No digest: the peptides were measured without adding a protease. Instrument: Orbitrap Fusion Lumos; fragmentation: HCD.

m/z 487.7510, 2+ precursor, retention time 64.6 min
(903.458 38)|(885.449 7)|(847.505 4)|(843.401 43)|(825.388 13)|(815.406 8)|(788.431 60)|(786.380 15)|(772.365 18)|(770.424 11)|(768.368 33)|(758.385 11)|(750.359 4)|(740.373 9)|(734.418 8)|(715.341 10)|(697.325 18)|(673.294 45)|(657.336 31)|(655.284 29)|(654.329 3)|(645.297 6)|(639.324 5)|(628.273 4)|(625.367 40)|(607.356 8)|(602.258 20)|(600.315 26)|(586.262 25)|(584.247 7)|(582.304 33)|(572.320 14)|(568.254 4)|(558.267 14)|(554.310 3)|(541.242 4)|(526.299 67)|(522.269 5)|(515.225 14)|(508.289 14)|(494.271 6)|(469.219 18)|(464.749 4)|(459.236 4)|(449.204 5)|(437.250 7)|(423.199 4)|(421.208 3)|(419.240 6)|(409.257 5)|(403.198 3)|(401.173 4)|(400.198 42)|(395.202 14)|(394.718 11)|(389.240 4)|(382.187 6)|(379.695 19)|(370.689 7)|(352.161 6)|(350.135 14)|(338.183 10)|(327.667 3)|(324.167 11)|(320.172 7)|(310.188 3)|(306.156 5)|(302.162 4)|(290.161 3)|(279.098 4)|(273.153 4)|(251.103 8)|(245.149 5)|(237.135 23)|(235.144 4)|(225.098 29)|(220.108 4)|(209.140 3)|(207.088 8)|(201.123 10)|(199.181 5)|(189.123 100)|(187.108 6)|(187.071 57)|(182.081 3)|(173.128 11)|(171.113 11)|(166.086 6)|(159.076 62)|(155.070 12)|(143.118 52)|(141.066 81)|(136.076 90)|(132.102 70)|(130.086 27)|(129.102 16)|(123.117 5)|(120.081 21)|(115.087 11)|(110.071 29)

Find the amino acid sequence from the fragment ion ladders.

The 2+ precursor at m/z 487.7510 corresponds to a neutral mass of 973.487 Da.

Stepping through the y ions from the C-terminus, beginning from water plus a proton (19.018):
y1 132.102: +113.084 = L/I
y2 189.123: +57.021 = G
y4 389.240: +200.117 = a gap that may be L/I + S, or T + V (this step gives no order)
y5 526.299: +137.059 = H
y6 625.367: +99.068 = V
y7 788.431: +163.064 = Y
y8 903.458: +115.027 = D
Step from the last y ion to MH+: 71.04 = A

With a proton (1.007) as the starting point, the b ladder from the N-terminus reads:
b 187.071: +186.064 = a gap that may be W, or A + D, or E + G (this step gives no order)
b 350.135: +163.064 = Y
b 449.204: +99.069 = V
b 586.262: +137.058 = H
b 673.294: +87.032 = S
b 786.380: +113.086 = L/I
b 843.401: +57.021 = G
Step from the last b ion to MH+ less water: 113.08 = L/I

matched_peptide = ADYVHSLGL; calculated_mass = 973.487 Da. Note that the steps do not separate L from I.

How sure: 0.99
Peak identities:
* 189.123 = y2
* 136.076 = Y immonium
* 132.102 = y1
* 526.299 = y5
* 159.076 = a2
* 788.431 = y7
* 187.071 = b2
* 673.294 = b6
* 843.401 = b8
* 400.198 = YVH internal
* 625.367 = y6
* 903.458 = y8
* 768.368 = b7-H2O
* 110.071 = H immonium
* 655.284 = b6-H2O
* 225.098 = HS internal
* 586.262 = b5
* 237.135 = VH internal
* 786.380 = b7
* 558.267 = a5
* 515.225 = DYVH internal
* 395.202 = HSLG internal
* 350.135 = b3
* 508.289 = y5-H2O
* 825.388 = b8-H2O
* 394.718 = y7(2+)
* 173.128 = SL-CO internal
* 324.167 = VHS internal
* 770.424 = y7-H2O
* 758.385 = a7
* 171.113 = y2-H2O
* 201.123 = SL internal
* 338.183 = HSL internal
* 251.103 = DY-CO internal
* 607.356 = y6-H2O
* 207.088 = HS-H2O internal
* 815.406 = a8
* 885.449 = y8-H2O
* 320.172 = HSL-H2O internal
* 437.250 = VHSL internal
* 645.297 = a6
* 306.156 = VHS-H2O internal
* 449.204 = b4
* 389.240 = y4
* 568.254 = b5-H2O
* 279.098 = DY internal
* 209.140 = VH-CO internal
* 421.208 = a4